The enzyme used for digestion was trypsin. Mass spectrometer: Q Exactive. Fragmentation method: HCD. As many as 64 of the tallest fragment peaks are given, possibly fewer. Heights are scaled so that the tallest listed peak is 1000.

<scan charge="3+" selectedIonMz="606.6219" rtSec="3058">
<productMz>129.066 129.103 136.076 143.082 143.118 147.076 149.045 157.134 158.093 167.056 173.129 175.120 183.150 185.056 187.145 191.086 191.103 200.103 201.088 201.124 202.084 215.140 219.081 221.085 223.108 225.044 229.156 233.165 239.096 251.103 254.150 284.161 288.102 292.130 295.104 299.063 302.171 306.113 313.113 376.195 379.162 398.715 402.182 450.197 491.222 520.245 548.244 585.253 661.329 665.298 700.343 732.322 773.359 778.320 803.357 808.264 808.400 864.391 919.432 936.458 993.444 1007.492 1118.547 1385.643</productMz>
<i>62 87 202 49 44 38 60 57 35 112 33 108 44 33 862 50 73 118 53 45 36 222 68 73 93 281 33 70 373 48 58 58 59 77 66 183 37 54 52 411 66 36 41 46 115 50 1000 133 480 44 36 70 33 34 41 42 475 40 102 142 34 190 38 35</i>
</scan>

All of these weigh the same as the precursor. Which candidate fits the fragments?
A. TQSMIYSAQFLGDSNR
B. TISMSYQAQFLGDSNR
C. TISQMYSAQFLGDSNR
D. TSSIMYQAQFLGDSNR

B, which is TISMSYQAQFLGDSNR.

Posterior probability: 99%
Peak identities:
136.08: imm. Y
158.09: y1-NH3+
173.13: int. IS-CO
175.12: y1+
187.15: a2+
191.09: int. SM-CO
200.10: int. QA
201.12: int. IS
202.08: int. SN
215.14: b2+
219.08: int. SM
223.11: int. SY-CO
251.10: int. SY
284.16: b3-H2O+
288.10: int. SMS-H2O
292.13: int. YQ
302.17: b3+
306.11: int. SMS
376.20: y3+
379.16: int. SYQ
450.20: int. SYQA
491.22: y4+
520.25: b5+
548.24: y5+
661.33: y6+
665.30: b6-H2O+
808.40: y7+
864.39: b8-H2O+
919.43: y8-NH3+
936.46: y8+
993.44: b9-NH3+
1007.49: y9+
1385.64: y12+